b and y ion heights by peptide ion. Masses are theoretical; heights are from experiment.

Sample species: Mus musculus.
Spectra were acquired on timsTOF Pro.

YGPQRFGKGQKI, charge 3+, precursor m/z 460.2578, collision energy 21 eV
445.277	16	y4
446.203	13	b4
467.285	26	y8++
467.748	28	b8++
531.314	26	y9++
560.288	19	b10++
579.841	80	y10++
608.352	100	y11++
624.336	20	b11++
630.393	5	y6
749.373	6	b6
777.462	19	y7
806.394	22	b7
934.489	10	b8
991.511	10	b9

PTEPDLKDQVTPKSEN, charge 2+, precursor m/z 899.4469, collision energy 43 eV
328.150	58	b3
477.230	73	y4
540.230	75	b5
574.283	100	y5
653.314	95	b6
675.331	28	y6
781.409	55	b7
896.436	60	b8
902.458	70	y8
1017.485	28	y9

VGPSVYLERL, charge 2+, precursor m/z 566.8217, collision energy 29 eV
341.182	41	b4
417.246	45	y3
440.250	45	b5
530.330	45	y4
693.393	100	y5
716.398	45	b7
792.461	30	y6
879.493	37	y7
976.546	45	y8
1033.568	45	y9

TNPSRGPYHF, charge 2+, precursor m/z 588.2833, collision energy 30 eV
303.145	27	y2
400.183	6	b4
466.208	8	y3
556.284	9	b5
563.261	13	y4
613.305	12	b6
620.283	12	y5
710.358	8	b7
776.384	16	y6
863.416	18	y7
873.421	100	b8
960.469	91	y8
1010.480	11	b9
1074.512	4	y9

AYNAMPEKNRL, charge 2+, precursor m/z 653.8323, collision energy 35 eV
349.151	37	b3
402.246	18	y3
420.188	65	b4
530.341	39	y4
551.228	4	b5
659.383	16	y5
756.436	100	y6
887.477	23	y7
958.514	21	y8
1072.557	9	y9

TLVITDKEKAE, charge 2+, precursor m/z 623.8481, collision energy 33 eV
314.207	62	b3
347.193	58	y3
427.292	49	b4
476.235	100	y4
528.339	61	b5
604.330	12	y5
643.366	58	b6
719.357	58	y6
771.461	51	b7
820.405	89	y7
900.504	75	b8
933.489	61	y8
1028.599	56	b9
1032.557	45	y9

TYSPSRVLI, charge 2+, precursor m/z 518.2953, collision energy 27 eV
352.150	55	b3
587.388	52	y5
684.440	70	y6
692.336	17	b6
771.472	100	y7
791.405	35	b7
904.489	39	b8
934.536	15	y8